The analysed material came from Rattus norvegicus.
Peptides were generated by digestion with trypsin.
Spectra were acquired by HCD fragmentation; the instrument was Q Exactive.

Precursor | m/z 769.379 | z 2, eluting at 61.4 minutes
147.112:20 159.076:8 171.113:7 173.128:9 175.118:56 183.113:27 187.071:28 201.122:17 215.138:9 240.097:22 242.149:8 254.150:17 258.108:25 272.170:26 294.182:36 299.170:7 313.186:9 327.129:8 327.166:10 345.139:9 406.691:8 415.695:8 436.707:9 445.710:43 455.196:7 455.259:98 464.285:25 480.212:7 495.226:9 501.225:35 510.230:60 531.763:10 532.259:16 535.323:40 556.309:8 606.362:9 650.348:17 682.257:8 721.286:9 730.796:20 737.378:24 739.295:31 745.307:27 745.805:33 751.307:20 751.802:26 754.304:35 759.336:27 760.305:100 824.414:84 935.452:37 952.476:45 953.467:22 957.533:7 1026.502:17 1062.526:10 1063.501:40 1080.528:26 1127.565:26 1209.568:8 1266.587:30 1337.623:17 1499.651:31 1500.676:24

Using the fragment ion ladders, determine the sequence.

Precursor m/z 769.379, charge 2+, neutral mass 1536.743 Da.

y ladder from the C-terminus, baseline water + proton = 19.018:
y1 147.112: +128.094 = K
y2 294.182: +147.070 = F
y4 464.285: +170.103 = maybe A + V, or G + L/I; order not shown
y5 535.323: +71.038 = A
y6 650.348: +115.025 = D
y7 737.378: +87.030 = S
y8 824.414: +87.036 = S
y9 952.476: +128.062 = Q
y10 1080.528: +128.052 = Q
y11 1209.568: +129.040 = E
y12 1266.587: +57.019 = G
y13 1337.623: +71.036 = A
End of the y ladder to MH+: 200.13 = maybe L/I + S, or T + V; order not shown

So far the sequence reads [gap 200.13]AGEQQSSDA[gap 170.103]FK, with masses in place of the unread parts.

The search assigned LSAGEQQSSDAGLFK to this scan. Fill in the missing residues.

200.13 = LS (calculated 200.116)
170.103 = GL (calculated 170.106)
The peptide's calculated mass is 1536.742 Da.

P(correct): 0.99
Ion assignments: 147.11 [y1], 173.13 [a2], 183.11 [b2-18], 201.12 [b2], 240.10 [int. AGE-18], 242.15 [int. AGL], 254.15 [b3-18], 258.11 [int. AGE], 294.18 [y2], 345.14 [int. SAGE], 464.29 [y4], 531.76 [y10-18^2], 532.26 [y10-17^2], 535.32 [y5], 650.35 [y6], 737.38 [y7], 824.41 [y8], 935.45 [y9-17], 952.48 [y9], 1062.53 [y10-18], 1063.50 [y10-17], 1080.53 [y10], 1209.57 [y11], 1266.59 [y12], 1337.62 [y13]